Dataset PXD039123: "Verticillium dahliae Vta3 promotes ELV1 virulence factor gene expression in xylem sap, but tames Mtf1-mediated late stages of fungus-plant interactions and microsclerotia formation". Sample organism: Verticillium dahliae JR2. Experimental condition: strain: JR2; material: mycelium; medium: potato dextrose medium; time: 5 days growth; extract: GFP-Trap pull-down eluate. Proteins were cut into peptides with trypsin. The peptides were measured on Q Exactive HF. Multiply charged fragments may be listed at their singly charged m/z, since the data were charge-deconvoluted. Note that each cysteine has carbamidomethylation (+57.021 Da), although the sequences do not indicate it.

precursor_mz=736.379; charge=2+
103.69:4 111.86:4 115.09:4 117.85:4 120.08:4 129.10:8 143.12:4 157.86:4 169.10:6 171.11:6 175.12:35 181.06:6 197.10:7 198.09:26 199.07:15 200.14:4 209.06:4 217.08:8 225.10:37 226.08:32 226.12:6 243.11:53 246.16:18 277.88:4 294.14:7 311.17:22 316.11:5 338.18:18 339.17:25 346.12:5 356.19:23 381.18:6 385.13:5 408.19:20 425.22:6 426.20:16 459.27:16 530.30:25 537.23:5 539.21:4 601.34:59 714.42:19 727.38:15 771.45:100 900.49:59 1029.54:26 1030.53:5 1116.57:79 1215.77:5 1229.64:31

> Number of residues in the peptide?
A total of 14 residues.

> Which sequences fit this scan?
* QNLSEEGLAANVAR: firm, 99%

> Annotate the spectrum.
771.45,y8
1116.57,y11
900.49,y9
601.34,y6
243.11,b2
225.10,b2-H2O
175.12,y1
226.08,b2-NH3
1029.54,y10
530.30,y5
339.17,b3-NH3
356.19,b3
714.42,y7
338.18,b3-H2O
246.16,y2
426.20,b4-NH3
459.27,y4
727.38,p-H2O 2+
199.07,internal-SE-H2O
217.08,internal-SE
171.11,internal-GL
425.22,b4-H2O
316.11,internal-EEG
346.12,internal-SEE
143.12,internal-GL-CO

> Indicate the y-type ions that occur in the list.
y1, y2, y4, y5, y6, y7, y8, y9, y10 and y11.

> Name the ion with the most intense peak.
m/z 771.45 is due to y8, that is, the last 8 residues (GLAANVAR), charge 1+.

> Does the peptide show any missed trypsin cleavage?
None were missed.

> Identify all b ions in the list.
b2 and b3.